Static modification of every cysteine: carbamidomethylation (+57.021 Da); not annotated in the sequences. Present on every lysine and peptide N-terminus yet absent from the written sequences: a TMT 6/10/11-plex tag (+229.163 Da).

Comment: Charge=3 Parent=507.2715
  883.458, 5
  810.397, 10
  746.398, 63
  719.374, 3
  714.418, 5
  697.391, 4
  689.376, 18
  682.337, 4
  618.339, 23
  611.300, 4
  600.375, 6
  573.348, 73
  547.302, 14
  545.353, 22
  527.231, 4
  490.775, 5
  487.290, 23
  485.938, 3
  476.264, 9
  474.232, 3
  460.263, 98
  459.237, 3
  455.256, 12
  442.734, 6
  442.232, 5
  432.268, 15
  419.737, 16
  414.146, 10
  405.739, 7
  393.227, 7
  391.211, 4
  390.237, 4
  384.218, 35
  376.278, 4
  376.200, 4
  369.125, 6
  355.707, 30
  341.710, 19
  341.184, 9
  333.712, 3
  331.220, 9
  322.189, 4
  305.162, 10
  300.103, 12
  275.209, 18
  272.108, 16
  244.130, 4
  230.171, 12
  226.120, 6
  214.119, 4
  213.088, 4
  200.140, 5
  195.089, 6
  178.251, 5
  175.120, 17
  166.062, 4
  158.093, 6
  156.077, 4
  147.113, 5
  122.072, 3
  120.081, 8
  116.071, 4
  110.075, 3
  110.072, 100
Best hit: TEIHGAAAM[+15.9949]AFR
ID confidence: 0.99
Elemental formula: C63[13C]4H107N18[15N]O19S
Monoisotopic mass: 1518.7816 Da
Intensity explained: 75%
Bond coverage: 11 of 11
Species: Desulfitobacterium hafniense
Order not fixed by the main ion series: none
Assigned peaks: [(110.07, "imm(H)"), (460.26, "b_2"), (573.35, "b_3"), (746.40, "y_8-CH4SO"), (384.22, "b_5++"), (355.71, "b_4++"), (618.34, "y_6-CH4SO"), (545.35, "a_3"), (689.38, "y_7-CH4SO"), (175.12, "y_1"), (419.74, "b_6++"), (432.27, "a_2"), (547.30, "y_5-CH4SO"), (230.17, "whole tag"), (455.26, "b_7++"), (810.40, "y_8"), (305.16, "y_2-NH3"), (476.26, "y_4-CH4SO"), (331.22, "b_1"), (120.08, "imm(F)"), (393.23, "y_3"), (158.09, "y_1-NH3"), (195.09, "int. HG"), (883.46, "y_9-CH4SO"), (490.78, "b_8++"), (442.23, "y_9-CH4SO++"), (376.20, "y_3-NH3"), (611.30, "y_5"), (682.34, "y_6"), (322.19, "y_2"), (214.12, "int. AAA"), (485.94, "parent-CH4SO+++"), (474.23, "y_9++")]

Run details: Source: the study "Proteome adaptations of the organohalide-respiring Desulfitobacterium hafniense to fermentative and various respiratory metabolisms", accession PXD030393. Taxon: Desulfitobacterium hafniense DCB-2. Sample conditions: strain: DCB-2; material: cells; extract: OFF-Gel peptide fraction; fraction: 10. The protease here was trypsin. Acquired on Orbitrap Fusion Lumos with HCD.